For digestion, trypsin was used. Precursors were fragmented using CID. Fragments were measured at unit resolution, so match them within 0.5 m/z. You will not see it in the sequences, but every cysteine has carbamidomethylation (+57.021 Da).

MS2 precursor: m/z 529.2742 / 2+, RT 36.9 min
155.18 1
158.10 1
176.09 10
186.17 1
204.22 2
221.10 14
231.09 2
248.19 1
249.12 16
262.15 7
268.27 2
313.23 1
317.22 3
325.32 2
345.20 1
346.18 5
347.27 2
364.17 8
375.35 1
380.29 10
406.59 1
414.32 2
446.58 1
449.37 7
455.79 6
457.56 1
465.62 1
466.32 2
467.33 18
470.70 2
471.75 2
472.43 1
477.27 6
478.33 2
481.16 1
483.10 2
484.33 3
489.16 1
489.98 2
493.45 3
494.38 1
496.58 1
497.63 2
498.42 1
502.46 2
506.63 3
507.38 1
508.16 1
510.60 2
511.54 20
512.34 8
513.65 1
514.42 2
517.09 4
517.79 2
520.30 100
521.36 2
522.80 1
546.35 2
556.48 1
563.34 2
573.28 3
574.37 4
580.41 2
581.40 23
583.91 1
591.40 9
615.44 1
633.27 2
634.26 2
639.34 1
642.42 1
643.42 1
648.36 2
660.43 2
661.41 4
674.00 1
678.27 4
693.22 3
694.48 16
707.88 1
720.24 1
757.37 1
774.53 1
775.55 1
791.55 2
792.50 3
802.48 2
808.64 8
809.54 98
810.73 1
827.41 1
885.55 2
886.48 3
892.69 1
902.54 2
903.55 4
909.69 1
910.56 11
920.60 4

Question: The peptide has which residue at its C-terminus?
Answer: Residue: lysine (K).

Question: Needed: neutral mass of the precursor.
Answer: M = (m/z − 1.00728) × 2 = 1056.534 Da.

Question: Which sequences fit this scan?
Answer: FTDLNSPQK(+8) (0.99)

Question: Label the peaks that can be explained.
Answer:
221.10	a2
231.09	b2-H2O
249.12	b2
346.18	b3-H2O
364.17	b3
380.29	y3
455.79	y8++
467.33	y4
477.27	b4
478.33	b4 13C
520.30	prec-H2O++
573.28	b5-H2O
574.37	b5-NH3
581.40	y5
591.40	b5
660.43	b6-H2O
661.41	b6-NH3
678.27	b6
694.48	y6
792.50	y7-NH3
809.54	y7
810.73	y7 13C
886.48	b8-NH3
903.55	b8
910.56	y8

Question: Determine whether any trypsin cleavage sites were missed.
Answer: No site was missed.

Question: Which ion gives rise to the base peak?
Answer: m/z 520.30 corresponds to prec-H2O++, i.e. the whole peptide after loss of water.